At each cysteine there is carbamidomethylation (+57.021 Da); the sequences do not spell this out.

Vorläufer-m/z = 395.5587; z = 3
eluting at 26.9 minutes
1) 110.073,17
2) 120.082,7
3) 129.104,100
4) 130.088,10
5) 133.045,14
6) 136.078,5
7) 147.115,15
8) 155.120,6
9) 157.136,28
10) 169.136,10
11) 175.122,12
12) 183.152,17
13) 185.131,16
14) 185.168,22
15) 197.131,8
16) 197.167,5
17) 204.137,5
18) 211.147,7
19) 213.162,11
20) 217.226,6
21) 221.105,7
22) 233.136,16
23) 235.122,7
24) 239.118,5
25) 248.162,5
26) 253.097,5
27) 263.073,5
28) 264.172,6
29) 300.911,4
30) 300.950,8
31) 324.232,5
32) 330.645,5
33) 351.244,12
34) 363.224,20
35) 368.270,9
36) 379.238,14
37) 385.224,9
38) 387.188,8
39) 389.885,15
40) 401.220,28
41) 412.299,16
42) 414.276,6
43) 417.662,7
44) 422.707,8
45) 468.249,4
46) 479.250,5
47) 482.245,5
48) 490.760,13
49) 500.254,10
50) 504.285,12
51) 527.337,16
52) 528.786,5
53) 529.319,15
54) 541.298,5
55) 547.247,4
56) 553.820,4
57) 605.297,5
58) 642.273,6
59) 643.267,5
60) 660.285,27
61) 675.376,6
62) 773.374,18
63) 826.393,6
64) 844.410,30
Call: KVIALCDHTK
Reliability: 0.99
Alternatives: nothing close
Modifications: only the fixed ones
Theoretical neutral mass: 1183.6383 Da
Intensity explained: 47%
Bonds covered: 9 of 9
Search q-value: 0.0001
Species: Carnobacterium maltaromaticum
Assigned peaks:
147.115,y(1)
248.162,y(2)
385.224,y(3)
500.254,y(4)
660.285,y(5)
330.645,y(5)++
773.374,y(6)
387.188,y(6)++
844.410,y(7)
422.707,y(7)++
479.250,y(8)++
528.786,y(9)++
412.299,b(4)
129.104,y(1)-H2O
130.088,y(1)-NH3
482.245,y(4)-H2O
642.273,y(5)-H2O
643.267,y(5)-NH3
826.393,y(7)-H2O
211.147,b(2)-NH3
324.232,b(3)-NH3
389.885,prec-NH3+++
110.073,imm H
133.045,imm C(cam)

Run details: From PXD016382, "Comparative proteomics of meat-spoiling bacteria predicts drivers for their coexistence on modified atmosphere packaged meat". Recorded for this sample: material: bacterial cells; medium: meat simulation medium; time: exponential growth phase. The peptides result from digestion with trypsin. Note that the data were acquired on Q Exactive HF-X with HCD fragmentation.